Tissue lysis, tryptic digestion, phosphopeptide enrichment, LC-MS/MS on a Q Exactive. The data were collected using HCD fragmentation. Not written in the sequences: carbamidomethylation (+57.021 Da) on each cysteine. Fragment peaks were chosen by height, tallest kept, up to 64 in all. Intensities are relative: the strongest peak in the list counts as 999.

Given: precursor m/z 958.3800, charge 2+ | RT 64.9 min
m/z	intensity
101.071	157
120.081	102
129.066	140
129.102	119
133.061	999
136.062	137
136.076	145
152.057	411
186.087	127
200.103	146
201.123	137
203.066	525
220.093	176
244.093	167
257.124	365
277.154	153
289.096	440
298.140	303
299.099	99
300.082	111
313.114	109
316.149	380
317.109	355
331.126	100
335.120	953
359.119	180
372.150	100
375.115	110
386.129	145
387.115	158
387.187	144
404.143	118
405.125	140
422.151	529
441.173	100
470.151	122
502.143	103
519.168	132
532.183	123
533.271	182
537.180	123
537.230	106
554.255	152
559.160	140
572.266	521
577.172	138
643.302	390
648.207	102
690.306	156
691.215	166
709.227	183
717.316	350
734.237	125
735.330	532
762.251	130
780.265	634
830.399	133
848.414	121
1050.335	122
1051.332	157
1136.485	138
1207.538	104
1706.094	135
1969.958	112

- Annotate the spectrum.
  101.071 [imm Q]; 129.066 [internal AG]; 133.061 [y1+]; 136.076 [imm Y]; 186.087 [internal GQ]; 200.103 [internal QA]; 201.123 [b2+]; 203.066 [y2-NH3+]; 220.093 [y2+]; 244.093 [internal DAG]; 257.124 [internal AGQ]; 277.154 [internal YL]; 289.096 [internal CQ]; 298.140 [b3-H2O+]; 316.149 [b3+]; 317.109 [y3-H2O+]; 331.126 [internal SDAG]; 335.120 [y3+]; 359.119 [internal AGDD]; 372.150 [internal DAGQ]; 375.115 [internal GDDS]; 387.187 [b4+]; 404.143 [y4-H2O+]; 405.125 [y4-NH3+]; 422.151 [y4+]; 519.168 [y5-H2O+]; 537.180 [y5+]; 554.255 [b6-H2O+]; 572.266 [b6+]; 691.215 [y7-H2O+]; 709.227 [y7+]; 717.316 [b7-H2O+]; 735.330 [b7+]; 762.251 [y8-H2O+]; 780.265 [y8+]; 830.399 [b8-H2O+]; 848.414 [b8+]; 1050.335 [y10-H2O+]; 1051.332 [y10-NH3+]; 1207.538 [b11+]

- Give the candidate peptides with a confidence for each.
  LSDAGQYLCQAGDDSN(deam)SN
Confidence in the match: 0.98

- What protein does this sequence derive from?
  Polymeric immunoglobulin receptor (PIGR, P01833), residues 212 to 229.

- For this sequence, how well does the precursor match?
  The calculated m/z comes out at 958.3842, for an error of -4.3 ppm.